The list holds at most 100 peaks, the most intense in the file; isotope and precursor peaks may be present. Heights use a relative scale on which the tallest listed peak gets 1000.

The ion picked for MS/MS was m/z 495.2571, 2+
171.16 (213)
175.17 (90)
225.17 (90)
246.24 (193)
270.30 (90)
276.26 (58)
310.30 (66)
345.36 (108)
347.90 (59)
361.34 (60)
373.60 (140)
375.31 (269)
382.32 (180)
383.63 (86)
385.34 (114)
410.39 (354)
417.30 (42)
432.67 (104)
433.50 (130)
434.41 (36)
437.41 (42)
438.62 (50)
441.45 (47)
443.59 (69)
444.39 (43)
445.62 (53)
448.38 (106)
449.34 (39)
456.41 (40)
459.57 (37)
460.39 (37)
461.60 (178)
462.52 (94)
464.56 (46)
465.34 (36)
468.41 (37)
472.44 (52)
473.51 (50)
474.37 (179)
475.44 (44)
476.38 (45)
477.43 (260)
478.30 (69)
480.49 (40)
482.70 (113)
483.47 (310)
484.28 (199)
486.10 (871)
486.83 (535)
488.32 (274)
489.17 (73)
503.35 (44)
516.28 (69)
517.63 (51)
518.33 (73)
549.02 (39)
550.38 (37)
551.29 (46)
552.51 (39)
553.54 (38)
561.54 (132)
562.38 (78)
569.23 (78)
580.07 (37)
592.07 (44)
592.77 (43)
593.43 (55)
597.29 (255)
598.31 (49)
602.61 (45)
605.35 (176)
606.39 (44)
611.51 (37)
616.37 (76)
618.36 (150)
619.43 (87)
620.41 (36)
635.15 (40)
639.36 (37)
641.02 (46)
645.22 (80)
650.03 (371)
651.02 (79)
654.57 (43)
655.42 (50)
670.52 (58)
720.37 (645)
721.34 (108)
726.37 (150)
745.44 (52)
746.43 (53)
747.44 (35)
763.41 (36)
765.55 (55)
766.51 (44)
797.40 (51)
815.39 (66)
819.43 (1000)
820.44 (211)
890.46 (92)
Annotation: 819.43 (y7); 486.10 (parent-H2O^2+); 720.37 (y6); 410.39 (y7^2+); 488.32 (a5); 171.16 (b2); 820.44 (y7 M+1); 474.37 (y4); 605.35 (y5); 385.34 (b4); 721.34 (y6 M+1); 345.36 (y3); 890.46 (y8); 175.17 (y1); 270.30 (b3); 645.22 (b6); 516.28 (b5); 815.39 (b8); 797.40 (b8-H2O); 475.44 (y4 M+1); 606.39 (y5 M+1)
Best hit: VAVDMEGIR (99%)
Monoisotopic mass: 988.5012 Da
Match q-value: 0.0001
Residues whose order the peaks leave open: G7-I8

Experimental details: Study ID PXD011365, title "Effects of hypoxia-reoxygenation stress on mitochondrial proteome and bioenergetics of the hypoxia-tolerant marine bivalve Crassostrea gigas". Sample source (organism): Magallana gigas. Sample details: material: gill mitochondria; extract: phosphoprotein-enriched mitochondrial proteins. Proteins were subjected to digestion with trypsin. The data were collected using CID fragmentation. The fragment scans are low resolution (about ±0.5 m/z).